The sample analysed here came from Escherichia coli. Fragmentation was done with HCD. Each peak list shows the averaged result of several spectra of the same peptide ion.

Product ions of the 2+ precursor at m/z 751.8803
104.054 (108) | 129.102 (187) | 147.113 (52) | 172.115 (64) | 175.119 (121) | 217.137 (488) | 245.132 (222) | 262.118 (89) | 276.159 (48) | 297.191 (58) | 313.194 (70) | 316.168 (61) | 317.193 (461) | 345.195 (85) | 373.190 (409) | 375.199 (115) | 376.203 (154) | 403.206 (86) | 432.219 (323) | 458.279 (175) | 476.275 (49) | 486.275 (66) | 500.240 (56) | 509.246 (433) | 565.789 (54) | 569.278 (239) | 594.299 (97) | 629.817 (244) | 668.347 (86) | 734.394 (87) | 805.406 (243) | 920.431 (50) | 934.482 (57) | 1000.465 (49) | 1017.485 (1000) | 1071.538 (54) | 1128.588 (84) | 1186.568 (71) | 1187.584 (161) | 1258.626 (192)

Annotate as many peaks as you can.
m/z 175.12: y1+
m/z 317.19: y3+
m/z 432.22: y4+
m/z 569.28: y5+
m/z 668.35: y6+
m/z 805.41: y7+
m/z 403.21: y7++
m/z 920.43: y8+
m/z 1017.49: y9+
m/z 509.25: y9++
m/z 565.79: y10++
m/z 1187.58: y11+
m/z 594.30: y11++
m/z 1258.63: y12+
m/z 629.82: y12++
m/z 245.13: b2+
m/z 316.17: b3+
m/z 373.19: b4+
m/z 486.28: b5+
m/z 934.48: b9+
m/z 1071.54: b10+
m/z 1186.57: b11+
m/z 1000.47: y9-NH3+
m/z 500.24: y9-H2O++
m/z 217.14: a2+
m/z 345.20: a4+
m/z 458.28: a5+
m/z 104.05: imm(M)

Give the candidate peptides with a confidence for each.
MIAGLPDHVHN(deam)AAR - secure

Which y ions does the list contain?
y1, y3, y4, y5, y6, y7, y8, y9, y10, y11 and y12.

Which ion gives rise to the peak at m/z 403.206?
m/z: 403.206 | Ion: y7++ | Description: the last 7 residues (HVHNAAR), charge 2+